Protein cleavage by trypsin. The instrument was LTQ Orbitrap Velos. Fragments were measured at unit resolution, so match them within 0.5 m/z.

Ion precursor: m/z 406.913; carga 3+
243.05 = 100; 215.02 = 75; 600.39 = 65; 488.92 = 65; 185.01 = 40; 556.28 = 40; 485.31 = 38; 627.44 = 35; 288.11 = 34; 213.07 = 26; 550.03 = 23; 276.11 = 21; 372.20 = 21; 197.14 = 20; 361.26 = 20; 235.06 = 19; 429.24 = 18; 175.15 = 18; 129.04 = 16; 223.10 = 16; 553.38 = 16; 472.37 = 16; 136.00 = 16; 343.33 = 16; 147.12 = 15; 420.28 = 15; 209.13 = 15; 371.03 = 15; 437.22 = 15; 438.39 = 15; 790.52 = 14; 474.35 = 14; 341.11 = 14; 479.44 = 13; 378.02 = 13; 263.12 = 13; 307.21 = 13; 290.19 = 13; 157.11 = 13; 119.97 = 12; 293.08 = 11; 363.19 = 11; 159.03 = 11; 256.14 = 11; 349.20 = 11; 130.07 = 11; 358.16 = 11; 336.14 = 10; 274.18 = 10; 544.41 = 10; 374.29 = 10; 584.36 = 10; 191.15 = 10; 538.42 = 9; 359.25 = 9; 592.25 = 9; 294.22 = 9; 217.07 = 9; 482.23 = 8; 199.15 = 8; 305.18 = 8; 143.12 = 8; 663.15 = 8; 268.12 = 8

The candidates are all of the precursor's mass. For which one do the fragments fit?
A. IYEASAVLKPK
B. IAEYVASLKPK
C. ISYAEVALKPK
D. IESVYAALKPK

Answer: D, IESVYAALKPK.

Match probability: 99%
Ion assignments: y1+ +K 147.12, y3+ +KP 372.20, y4+ +L 485.31, y5+ +A 556.28, y6+ +A 627.44, y7+ +Y 790.52, y9++ +SV 488.92, y10++ +E 553.38, b2+ +IE 243.05, b4+ +SV 429.24, b5+ +Y 592.25, b6+ +A 663.15, y1-H2O+ 129.04, y6-H2O++ 305.18, a2+ 215.02, imm(Y) 136.00